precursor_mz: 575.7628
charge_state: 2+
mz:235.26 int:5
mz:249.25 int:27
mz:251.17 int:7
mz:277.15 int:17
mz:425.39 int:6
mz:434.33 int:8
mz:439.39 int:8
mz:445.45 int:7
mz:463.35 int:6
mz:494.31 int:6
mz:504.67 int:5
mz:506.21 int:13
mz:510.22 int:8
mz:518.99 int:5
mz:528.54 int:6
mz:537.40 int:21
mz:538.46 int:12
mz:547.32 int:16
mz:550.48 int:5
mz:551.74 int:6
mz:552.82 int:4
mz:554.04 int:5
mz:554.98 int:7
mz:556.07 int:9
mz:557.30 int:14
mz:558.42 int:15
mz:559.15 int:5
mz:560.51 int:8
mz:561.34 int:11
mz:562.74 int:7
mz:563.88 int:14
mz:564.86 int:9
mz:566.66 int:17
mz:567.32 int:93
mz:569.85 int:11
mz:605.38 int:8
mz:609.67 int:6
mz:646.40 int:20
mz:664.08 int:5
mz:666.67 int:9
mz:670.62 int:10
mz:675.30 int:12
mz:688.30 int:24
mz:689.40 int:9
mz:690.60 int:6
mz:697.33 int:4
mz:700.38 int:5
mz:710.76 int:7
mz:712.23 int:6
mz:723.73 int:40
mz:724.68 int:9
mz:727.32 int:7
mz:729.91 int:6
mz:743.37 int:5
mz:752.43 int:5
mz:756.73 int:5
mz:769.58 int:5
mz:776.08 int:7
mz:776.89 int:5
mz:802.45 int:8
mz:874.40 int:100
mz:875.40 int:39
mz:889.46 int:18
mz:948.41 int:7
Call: YLGEDPWDR
Assignment confidence: 0.90
Close rivals: n/a
Elemental formula: C52H71N13O17
Intensity explained: 31%
Backbone bonds with an ion: 3 of 8
Identified fragments: 249.25: a2 | 277.15: b2 | 463.35: b4 | 566.66: precursor-H2O²⁺ | 675.30: b6 | 688.30: y5 | 689.40: y5 13C | 874.40: y7 | 875.40: y7 13C | 948.41: a8

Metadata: The study's record names Bathymodiolus thermophilus and Bathymodiolus azoricus. Recorded for this sample: material: gill tissue. Proteins were digested with trypsin. Fragment m/z values are accurate only to about 0.5.